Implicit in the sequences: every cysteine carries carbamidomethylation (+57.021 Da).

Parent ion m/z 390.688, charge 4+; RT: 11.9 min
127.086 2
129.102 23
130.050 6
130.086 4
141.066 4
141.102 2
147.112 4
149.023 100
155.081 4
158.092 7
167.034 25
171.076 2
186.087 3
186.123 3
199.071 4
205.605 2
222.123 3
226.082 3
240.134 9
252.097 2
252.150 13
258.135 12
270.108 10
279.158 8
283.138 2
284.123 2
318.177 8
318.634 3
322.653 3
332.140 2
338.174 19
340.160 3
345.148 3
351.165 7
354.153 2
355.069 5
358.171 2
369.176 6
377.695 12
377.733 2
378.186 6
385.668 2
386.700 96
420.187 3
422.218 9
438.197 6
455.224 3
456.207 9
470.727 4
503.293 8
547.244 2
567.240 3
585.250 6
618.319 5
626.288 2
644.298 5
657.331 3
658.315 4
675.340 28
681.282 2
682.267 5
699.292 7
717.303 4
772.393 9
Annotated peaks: {"y1 +K": 147.112, "y3 +GN": 318.177, "y5 +GK": 503.293, "y5++": 252.150, "y6 +D": 618.319, "y7 +G": 675.340, "y7++": 338.174, "y8 +P": 772.393, "y8++": 386.700, "y8+++": 258.135, "y9++ +A": 422.218, "b6": 717.303, "y1-H2O": 129.102, "y1-NH3": 130.086, "y7-H2O": 657.331, "y7-NH3": 658.315, "y8-H2O++": 377.695, "y8-NH3++": 378.186, "y10-NH3++": 470.727, "b2-H2O": 240.134, "b3-H2O": 369.176, "b4-H2O": 456.207, "b5-H2O": 585.250, "b6-H2O": 699.292, "b7-H2O++": 385.668, "PG-CO internal": 127.086, "PG internal": 155.081, "NA-CO internal": 158.092, "NA internal": 186.087, "GK internal": 186.123, "PGD internal": 270.108, "NAP internal": 283.138, "NAPG internal": 340.160, "GDGK internal": 358.171, "PGDGK internal": 455.224}
Interpretation: EKESENAPGDGKGNK (almost certain)
PTMs: none | Calculated monoisotopic mass: 1558.7223 Da | Share of listed intensity explained: 61% | Bond coverage: 7 of 14 | Source protein: E3 ubiquitin-protein ligase RBBP6 (RBBP6, Q7Z6E9) | Organism: Homo sapiens | Neutral mass: 1558.723 Da | Residues the ladder does not order: E1-N6, G11-K12, G13-N14

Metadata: Source organism: Homo sapiens. Sample conditions: strain: HEK293T; material: cells. Proteolytic enzyme: trypsin. Peptides were fragmented with HCD.